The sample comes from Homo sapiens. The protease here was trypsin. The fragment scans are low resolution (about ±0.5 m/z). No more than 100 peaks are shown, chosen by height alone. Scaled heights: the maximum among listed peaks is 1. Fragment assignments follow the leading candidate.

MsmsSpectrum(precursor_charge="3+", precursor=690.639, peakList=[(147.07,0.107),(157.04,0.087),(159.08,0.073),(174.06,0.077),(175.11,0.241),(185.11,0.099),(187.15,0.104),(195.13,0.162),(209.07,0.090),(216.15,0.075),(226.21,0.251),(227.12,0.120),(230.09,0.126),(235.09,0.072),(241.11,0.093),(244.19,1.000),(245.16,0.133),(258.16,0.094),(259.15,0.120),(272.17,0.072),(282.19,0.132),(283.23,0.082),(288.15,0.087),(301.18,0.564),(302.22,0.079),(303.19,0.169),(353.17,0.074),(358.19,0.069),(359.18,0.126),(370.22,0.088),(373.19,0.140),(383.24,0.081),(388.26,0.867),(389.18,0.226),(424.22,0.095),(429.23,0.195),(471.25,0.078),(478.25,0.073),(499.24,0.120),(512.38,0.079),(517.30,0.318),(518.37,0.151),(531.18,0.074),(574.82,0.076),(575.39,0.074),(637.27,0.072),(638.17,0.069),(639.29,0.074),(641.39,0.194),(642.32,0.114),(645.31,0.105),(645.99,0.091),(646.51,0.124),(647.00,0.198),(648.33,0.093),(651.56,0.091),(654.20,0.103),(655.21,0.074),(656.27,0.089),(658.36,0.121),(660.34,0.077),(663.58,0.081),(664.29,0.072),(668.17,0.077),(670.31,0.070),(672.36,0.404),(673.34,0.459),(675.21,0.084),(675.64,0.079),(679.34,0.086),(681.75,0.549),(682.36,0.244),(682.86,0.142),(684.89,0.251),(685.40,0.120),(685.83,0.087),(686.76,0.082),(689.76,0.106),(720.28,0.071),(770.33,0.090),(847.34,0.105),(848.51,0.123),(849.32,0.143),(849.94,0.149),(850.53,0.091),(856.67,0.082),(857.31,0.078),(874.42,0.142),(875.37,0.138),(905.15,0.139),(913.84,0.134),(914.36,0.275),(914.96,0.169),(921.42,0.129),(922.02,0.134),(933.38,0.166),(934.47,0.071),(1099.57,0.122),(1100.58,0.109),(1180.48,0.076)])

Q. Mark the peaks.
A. 175.11 is y(1) +R; 383.24 is y(3) +AH; 512.38 is y(4) +E; 641.39 is y(5) +E; 770.33 is y(6) +E; 933.38 is y(7) +Y; 531.18 is y(8) 2+ +K; 574.82 is y(9) 2+ +S; 720.28 is y(11) 2+ +YK; 849.32 is y(13) 2+ +EE; 913.84 is y(14) 2+ +E; 244.19 is b(2) +DQ; 373.19 is b(3) +E; 226.21 is b(2)-H2O; 216.15 is a(2); 684.89 is parent-H2O 3+; 934.47 is y(7) iso1

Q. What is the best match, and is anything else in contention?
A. DQEEEYKSKYEEEAHR
ID confidence: high, 99%